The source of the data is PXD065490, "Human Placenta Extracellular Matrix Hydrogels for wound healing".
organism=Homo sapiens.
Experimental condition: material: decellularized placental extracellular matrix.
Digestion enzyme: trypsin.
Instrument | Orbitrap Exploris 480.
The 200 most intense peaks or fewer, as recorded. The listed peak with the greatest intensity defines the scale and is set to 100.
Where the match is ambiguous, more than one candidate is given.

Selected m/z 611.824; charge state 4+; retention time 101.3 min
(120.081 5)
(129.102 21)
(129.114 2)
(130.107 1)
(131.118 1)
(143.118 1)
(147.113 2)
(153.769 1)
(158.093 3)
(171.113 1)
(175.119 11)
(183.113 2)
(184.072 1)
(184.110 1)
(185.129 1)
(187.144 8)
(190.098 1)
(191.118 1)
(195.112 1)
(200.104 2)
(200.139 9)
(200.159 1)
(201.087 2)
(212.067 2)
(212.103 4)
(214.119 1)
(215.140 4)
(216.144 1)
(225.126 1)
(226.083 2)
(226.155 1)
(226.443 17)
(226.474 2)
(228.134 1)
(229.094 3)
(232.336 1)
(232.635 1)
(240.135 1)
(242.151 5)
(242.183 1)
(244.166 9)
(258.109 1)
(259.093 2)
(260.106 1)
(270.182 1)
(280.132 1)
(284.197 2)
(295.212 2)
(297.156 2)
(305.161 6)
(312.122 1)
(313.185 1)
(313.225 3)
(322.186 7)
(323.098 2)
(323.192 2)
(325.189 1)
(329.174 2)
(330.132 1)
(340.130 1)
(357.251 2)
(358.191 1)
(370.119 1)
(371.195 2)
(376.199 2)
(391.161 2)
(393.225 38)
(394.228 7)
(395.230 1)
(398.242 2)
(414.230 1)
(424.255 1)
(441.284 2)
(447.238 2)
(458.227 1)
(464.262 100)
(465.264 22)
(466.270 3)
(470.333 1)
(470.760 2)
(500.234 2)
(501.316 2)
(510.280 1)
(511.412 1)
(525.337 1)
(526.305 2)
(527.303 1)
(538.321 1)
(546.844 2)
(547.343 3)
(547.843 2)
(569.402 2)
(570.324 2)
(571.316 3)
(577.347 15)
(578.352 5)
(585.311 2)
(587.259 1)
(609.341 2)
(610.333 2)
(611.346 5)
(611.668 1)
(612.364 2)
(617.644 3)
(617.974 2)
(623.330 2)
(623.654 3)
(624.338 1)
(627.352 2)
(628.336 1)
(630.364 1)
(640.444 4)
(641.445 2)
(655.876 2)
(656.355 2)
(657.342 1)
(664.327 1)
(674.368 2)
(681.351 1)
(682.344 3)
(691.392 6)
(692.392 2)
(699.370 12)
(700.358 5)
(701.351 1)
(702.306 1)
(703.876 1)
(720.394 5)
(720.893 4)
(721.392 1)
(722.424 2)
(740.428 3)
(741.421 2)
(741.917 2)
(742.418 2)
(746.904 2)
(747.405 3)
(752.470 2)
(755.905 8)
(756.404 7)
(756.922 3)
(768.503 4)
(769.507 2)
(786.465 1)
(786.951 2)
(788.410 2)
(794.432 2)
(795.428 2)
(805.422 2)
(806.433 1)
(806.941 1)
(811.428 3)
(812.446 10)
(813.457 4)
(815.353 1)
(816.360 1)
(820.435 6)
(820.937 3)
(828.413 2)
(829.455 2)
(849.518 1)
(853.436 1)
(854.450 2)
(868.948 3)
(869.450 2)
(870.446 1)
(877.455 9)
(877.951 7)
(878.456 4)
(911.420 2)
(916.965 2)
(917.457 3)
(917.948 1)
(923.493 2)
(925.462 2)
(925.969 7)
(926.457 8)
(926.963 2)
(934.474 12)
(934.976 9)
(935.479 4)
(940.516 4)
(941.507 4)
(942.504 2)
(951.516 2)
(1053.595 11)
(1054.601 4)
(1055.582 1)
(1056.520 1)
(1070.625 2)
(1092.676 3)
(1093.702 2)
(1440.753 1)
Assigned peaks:
mz,ion
175.12,y1
322.19,y2
393.23,y3
464.26,y4
232.64,y4^2
577.35,y5
691.39,y6
805.42,y7
934.47,y8
200.14,b2
313.23,b3
441.28,b4
570.32,b5
699.37,b6
812.45,b7
940.52,b8
470.76,b8^2
1053.60,b9
655.88,b11^2
720.39,b12^2
755.91,b13^2
820.44,b14^2
877.46,b15^2
585.31,b15^3
623.33,b16^3
158.09,y1-NH3
305.16,y2-NH3
376.20,y3-NH3
447.24,y4-NH3
674.37,y6-NH3
788.41,y7-NH3
917.46,y8-NH3
183.11,b2-NH3
295.21,b3-H2O
424.26,b4-NH3
681.35,b6-H2O
682.34,b6-NH3
794.43,b7-H2O
795.43,b7-NH3
923.49,b8-NH3
746.90,b13-H2O^2
747.41,b13-NH3^2
811.43,b14-H2O^2
868.95,b15-NH3^2
925.46,b16-H2O^2
925.97,b16-NH3^2
185.13,int. LA
201.09,int. EA
228.13,int. NL
229.09,int. NN
242.15,int. LQ
258.11,int. QE
259.09,int. EE
312.12,int. EEA-H2O
330.13,int. EEA
371.20,int. LQE
458.23,int. KEEA
500.23,int. LQEE
120.08,imm(F)
129.11,imm(R)
323.19,y2+i
394.23,y3+i
395.23,y3+2i
465.26,y4+i
466.27,y4+2i
578.35,y5+i
692.39,y6+i
720.89,b12^2+i
721.39,b12^2+2i
756.40,b13^2+i
813.46,b7+i
820.94,b14^2+i
869.45,b15-NH3^2+i
877.95,b15^2+i
878.46,b15^2+2i
935.48,y8+i
1054.60,b9+i
Match: AKLQEEIQLKEEAENNLAAFR
Est. probability: 0.95
PTMs: none; Formula: C106H174N30O36; Theoretical neutral mass: 2443.2707 Da; Bonds covered: 18 of 20; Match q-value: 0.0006; Species: Homo sapiens; Observed mass: 2443.267 Da; Residues whose order the peaks leave open: A1-K2, K10-E11